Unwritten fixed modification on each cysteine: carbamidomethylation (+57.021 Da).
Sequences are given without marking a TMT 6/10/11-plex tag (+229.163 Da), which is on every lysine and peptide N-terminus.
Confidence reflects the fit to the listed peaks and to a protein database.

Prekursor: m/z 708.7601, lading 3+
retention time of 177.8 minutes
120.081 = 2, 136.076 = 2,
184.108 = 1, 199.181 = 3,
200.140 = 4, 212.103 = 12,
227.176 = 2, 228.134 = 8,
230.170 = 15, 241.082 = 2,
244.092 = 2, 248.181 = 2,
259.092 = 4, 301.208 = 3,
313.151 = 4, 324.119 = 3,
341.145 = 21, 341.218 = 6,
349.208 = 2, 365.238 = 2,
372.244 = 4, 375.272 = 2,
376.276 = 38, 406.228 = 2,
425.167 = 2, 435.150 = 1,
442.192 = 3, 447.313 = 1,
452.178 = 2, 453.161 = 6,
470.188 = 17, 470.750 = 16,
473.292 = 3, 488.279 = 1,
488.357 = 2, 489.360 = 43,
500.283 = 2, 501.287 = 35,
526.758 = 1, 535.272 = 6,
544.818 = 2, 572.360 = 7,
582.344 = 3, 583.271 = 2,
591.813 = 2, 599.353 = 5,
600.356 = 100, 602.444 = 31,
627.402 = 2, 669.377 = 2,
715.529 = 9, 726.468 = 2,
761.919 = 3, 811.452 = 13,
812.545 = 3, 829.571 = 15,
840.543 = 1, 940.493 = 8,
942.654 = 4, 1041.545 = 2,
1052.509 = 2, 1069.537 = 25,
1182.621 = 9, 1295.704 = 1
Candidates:
  AAEVPNEELINLLLK	99%
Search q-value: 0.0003 | Source protein: Intermembrane lipid transfer protein VPS13C (VPS13C, Q709C8) | Taxon: Homo sapiens | Precursor neutral mass: 2123.258 Da | Stretches of unproven order: P5-N6
Ion assignments:
| m/z | ion |
|---|---|
| 600.356 | b4 |
| 489.360 | y2 |
| 376.276 | y1 |
| 501.287 | b3 |
| 602.444 | y3 |
| 1069.537 | b8 |
| 341.145 | int(PNE) |
| 470.188 | int(PNEE) |
| 829.571 | y5 |
| 230.170 | tag ion |
| 811.452 | b6 |
| 212.103 | int(PN) |
| 715.529 | y4 |
| 1182.621 | b9 |
| 940.493 | b7 |
| 228.134 | int(IN) |
| 572.360 | a4 |
| 341.218 | int(LIN) |
| 942.654 | y6 |
| 259.092 | int(EE) |
| 372.244 | b2 |
| 200.140 | int(IN-28) |
| 199.181 | int(LI-28) |
| 301.208 | b1 |
| 582.344 | b4-18 |
| 812.545 | y5-17 |
| 473.292 | a3 |
| 1041.545 | a8 |
| 241.082 | int(EE-18) |
| 583.271 | int(PNEEL) |
| 227.176 | int(LI) |
| 1052.509 | b8-17 |
| 244.092 | int(NE) |
| 1295.704 | b10 |
| 184.108 | int(PN-28) |

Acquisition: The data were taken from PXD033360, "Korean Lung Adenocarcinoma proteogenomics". Sample species: Homo sapiens. The digest was prepared with trypsin. Setup: Q Exactive, HCD.